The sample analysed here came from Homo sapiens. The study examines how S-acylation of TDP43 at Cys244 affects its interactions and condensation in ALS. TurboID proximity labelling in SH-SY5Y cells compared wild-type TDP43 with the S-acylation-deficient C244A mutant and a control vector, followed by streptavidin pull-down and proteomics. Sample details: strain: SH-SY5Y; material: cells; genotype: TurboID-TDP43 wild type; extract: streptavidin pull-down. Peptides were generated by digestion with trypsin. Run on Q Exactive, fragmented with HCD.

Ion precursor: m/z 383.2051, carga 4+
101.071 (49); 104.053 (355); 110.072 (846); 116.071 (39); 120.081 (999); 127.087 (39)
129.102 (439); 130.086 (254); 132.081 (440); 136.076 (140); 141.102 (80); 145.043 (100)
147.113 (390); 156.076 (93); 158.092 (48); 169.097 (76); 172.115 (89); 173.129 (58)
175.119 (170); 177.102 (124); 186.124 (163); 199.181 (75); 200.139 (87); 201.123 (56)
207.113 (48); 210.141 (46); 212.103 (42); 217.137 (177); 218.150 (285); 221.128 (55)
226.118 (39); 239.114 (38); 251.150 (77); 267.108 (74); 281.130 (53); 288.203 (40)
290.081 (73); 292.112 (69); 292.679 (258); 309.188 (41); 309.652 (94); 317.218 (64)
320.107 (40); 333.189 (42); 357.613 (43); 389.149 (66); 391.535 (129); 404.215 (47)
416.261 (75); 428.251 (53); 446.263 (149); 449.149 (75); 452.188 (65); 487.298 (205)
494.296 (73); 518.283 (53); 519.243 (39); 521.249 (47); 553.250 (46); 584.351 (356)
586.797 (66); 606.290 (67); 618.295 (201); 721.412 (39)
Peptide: MLLHEGQHPAQLR
How sure: very strong
Mods: none; Calculated mass: 1528.7933 Da; Mass error: -1.3 ppm; Matched intensity: 33%; Bonds covered: 7 of 12; Protein: Pyrroline-5-carboxylate reductase 3 (PYCR3, Q53H96); Location: 219-231
Peak annotations:
110.07 → imm. H
584.35 → y5
104.05 → imm. M
292.68 → y5^2
487.30 → y4
217.14 → a2
175.12 → y1
391.54 → y10^3
416.26 → y3
586.80 → y10^2
452.19 → internal HEGQ
101.07 → imm. Q
158.09 → y1-17
288.20 → y2
721.41 → y6